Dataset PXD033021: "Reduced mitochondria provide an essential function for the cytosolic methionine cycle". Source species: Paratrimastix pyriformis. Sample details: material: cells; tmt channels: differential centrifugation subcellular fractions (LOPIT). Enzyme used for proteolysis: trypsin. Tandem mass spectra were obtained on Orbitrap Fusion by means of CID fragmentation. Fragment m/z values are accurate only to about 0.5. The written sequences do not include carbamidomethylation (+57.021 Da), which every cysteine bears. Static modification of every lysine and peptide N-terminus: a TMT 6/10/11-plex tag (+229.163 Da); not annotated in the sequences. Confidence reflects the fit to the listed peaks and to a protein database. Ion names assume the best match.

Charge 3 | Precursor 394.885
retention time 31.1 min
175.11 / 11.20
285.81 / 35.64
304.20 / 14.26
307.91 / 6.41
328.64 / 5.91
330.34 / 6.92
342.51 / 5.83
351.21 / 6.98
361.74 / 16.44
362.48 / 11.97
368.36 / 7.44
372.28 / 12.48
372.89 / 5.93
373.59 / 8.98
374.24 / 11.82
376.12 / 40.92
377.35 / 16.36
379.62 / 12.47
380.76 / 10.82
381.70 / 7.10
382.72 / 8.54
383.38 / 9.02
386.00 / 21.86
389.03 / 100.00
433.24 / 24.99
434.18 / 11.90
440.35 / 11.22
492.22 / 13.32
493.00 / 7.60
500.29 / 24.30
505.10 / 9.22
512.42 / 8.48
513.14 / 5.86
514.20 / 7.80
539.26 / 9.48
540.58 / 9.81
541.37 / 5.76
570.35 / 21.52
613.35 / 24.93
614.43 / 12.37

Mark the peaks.
389.03 parent-H2O³⁺ | 376.12 b5²⁺ | 285.81 y4²⁺ | 433.24 y3 | 613.35 b4 | 500.29 b3 | 570.35 y4 | 304.20 y2 | 372.28 b2 | 614.43 b4 iso1 | 440.35 b6²⁺ | 175.11 y1 | 505.10 b7²⁺

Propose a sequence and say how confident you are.
1. AAQLHEER, probability 98%